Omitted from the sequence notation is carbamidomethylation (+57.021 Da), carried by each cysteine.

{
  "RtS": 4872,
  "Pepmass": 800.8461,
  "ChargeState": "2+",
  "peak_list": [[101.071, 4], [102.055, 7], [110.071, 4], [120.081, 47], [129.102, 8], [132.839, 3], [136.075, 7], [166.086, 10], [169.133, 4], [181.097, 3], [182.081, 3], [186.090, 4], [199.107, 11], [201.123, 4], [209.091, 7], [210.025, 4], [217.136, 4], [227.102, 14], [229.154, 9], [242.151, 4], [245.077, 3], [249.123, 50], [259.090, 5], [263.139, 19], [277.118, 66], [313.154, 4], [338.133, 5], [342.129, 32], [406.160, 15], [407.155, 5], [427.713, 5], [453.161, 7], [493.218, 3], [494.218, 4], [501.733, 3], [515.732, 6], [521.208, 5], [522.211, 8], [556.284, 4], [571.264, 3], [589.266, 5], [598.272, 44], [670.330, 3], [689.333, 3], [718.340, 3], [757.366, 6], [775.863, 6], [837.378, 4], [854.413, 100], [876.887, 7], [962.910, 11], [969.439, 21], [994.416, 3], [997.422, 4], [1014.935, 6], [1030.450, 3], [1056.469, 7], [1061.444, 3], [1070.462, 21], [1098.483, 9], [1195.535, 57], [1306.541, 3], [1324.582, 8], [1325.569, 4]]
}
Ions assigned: 166.086 -> y1, 313.154 -> y2, 556.284 -> y4, 670.330 -> y5, 757.366 -> y6, 854.413 -> y7, 427.713 -> y7++, 969.439 -> y8, 1098.483 -> y9, 1195.535 -> y10, 598.272 -> y10++, 1324.582 -> y11, 277.118 -> b2, 406.160 -> b3, 589.266 -> y10-H2O++, 249.123 -> a2, 199.107 -> EP-CO internal, 209.091 -> EP-H2O internal, 227.102 -> EP internal, 245.077 -> ED internal, 259.090 -> EE internal, 342.129 -> PED internal, 689.333 -> PSNRSF internal, 102.055 -> immonium E, 120.081 -> immonium F
Proposed peptides: {"FEEPEDPSNRSFF": "almost certain, 99%"}
Modified residues: none
Chemical formula: C72H97N17O25
Monoisotopic mass: 1599.6842 Da
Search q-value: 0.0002
Precursor neutral mass: 1599.678 Da

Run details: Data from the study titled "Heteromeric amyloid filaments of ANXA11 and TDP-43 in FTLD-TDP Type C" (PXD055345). The material is from Homo sapiens. Sample details: material: prefrontal cortex, sarkosyl-insoluble filament extract; clinical group: FTLD-TDP type C; extract: sarkosyl-insoluble, chymotrypsin digest; fraction: 2. Proteins were subjected to digestion with chymotrypsin. The peptide ions were fragmented by HCD; the mass spectrometer was Q Exactive Plus.